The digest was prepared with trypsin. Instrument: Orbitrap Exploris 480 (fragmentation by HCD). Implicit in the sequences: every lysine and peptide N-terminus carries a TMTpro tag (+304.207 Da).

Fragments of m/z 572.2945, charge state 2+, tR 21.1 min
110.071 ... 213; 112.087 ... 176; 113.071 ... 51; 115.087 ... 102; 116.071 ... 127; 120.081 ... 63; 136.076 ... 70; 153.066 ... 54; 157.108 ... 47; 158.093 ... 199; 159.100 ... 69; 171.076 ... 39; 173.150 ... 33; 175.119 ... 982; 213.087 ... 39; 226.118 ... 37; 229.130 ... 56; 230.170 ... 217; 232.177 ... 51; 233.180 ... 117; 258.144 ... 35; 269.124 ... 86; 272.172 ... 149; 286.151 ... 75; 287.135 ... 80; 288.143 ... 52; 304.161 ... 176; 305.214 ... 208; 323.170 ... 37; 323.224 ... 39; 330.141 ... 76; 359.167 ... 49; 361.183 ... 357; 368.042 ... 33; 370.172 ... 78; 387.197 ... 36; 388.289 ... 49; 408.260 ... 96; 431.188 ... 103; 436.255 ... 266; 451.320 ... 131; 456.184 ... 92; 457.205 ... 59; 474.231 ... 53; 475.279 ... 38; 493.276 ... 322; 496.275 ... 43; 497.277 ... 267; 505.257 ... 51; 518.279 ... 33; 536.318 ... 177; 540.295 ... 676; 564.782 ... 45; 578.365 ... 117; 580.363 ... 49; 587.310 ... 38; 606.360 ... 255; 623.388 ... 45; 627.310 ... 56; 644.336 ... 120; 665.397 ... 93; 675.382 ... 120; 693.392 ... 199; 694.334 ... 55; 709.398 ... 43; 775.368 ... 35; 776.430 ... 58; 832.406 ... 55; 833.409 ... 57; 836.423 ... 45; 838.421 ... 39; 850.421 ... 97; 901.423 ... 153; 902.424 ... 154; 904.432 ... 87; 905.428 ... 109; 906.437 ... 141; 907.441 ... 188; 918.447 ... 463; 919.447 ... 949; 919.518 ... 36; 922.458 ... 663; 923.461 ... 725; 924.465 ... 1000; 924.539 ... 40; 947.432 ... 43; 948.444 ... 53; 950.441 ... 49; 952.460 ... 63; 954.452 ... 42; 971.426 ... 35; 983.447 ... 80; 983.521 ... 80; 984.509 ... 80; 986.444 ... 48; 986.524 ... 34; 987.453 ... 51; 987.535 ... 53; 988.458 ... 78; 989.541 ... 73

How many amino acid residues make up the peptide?
It has 7 residues.

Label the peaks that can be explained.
[(175.119, "y1"), (540.295, "prec-CH4SO^2"), (493.276, "b2"), (436.255, "b1"), (606.360, "b3"), (305.214, "intact tag"), (158.093, "y1-NH3"), (693.392, "b4"), (112.087, "imm(R-NH3)"), (304.161, "y2"), (675.382, "b4-H2O"), (644.336, "y6-CH4SO"), (578.365, "a3"), (408.260, "a1"), (665.397, "a4"), (287.135, "y2-NH3"), (286.151, "y2-H2O"), (776.430, "b5-CH4SO"), (474.231, "y4-CH4SO"), (157.108, "y1-H2O"), (387.197, "y3-CH4SO"), (258.144, "int. GLS")]

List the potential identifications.
MGLSM[+15.9949]ER
Probability: 99%

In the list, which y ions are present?
y1 and y2.

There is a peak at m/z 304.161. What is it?
What appears at m/z 304.161 is y2, namely the last 2 residues (ER), charge 1+.